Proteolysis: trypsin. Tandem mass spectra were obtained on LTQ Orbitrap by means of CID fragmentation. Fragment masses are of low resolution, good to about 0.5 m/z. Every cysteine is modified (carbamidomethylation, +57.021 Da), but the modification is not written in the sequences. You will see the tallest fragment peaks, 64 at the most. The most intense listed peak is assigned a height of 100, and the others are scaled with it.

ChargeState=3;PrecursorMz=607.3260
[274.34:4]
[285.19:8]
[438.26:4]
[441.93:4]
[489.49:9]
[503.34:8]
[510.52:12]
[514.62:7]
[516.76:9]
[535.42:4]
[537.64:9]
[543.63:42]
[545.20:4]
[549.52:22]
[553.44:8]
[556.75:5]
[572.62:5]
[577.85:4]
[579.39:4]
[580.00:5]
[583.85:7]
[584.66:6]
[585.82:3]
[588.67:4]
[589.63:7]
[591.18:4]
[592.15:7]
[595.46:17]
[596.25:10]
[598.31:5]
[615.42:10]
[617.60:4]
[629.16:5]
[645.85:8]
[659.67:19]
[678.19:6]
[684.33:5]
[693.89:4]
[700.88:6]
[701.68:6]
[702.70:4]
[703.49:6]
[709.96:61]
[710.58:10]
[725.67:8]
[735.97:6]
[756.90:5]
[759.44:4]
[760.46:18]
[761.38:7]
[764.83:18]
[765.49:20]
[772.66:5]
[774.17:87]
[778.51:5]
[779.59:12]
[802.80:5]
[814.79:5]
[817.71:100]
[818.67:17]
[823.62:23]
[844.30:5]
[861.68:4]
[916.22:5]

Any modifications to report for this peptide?
No, there is none to report.

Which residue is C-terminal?
R = arginine.

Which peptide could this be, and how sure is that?
SSVQTVLQTMKDDLVR
Certainty: 99%

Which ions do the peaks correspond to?
y8(2+) (489.49); b5 (503.34); y14(3+) (549.52); y9(2+) (553.44); y11(2+) or b12(2+) (659.67); y12(2+) (709.96); b14-H2O(2+) or y13-H2O(2+) (764.83); y13(2+) or b14(2+) (774.17); y14(2+) or b15(2+) (823.62)

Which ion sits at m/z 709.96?
m/z 709.96 = y12(2+); the last 12 residues (TVLQTMKDDLVR), charge 2+.

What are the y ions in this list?
y8, y9, y12 and y14.

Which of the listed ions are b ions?
b5.